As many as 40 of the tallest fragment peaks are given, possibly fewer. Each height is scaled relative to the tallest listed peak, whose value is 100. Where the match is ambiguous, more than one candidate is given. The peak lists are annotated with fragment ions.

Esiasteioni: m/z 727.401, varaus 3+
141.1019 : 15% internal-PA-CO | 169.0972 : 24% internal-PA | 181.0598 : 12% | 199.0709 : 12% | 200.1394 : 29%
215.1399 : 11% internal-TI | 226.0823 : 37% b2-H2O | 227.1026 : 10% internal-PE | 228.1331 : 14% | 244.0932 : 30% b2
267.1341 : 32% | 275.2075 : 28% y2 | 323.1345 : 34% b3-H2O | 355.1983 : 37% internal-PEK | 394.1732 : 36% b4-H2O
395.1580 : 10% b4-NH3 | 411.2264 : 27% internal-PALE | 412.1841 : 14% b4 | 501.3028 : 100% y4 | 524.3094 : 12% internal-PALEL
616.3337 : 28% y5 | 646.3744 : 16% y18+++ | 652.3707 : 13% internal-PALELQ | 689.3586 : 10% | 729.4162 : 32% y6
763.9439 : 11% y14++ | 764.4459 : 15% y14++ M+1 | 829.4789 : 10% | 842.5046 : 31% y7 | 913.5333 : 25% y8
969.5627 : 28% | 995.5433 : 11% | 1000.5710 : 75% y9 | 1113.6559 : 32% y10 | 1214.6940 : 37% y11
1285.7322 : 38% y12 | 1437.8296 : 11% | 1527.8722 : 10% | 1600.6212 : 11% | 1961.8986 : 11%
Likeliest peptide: ENPALELQATISALLDPEKK
Reliability: 0.99
Modifications: none; Share of listed intensity explained: 80%; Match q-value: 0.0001; From protein: Uncharacterized protein (Bd0895, Q6MPG0)

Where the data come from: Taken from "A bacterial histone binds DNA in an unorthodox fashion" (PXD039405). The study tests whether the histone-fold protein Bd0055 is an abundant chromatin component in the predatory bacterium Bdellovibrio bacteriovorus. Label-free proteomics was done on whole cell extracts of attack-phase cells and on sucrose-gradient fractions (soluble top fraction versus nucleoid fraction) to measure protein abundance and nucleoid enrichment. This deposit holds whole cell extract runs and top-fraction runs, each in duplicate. Experimental condition: organism: Bdellovibrio bacteriovorus; material: cells; extract: whole cell extract; method: Q Exactive, HCD, 120 min gradient. The sample was digested using trypsin. Fragmentation | HCD.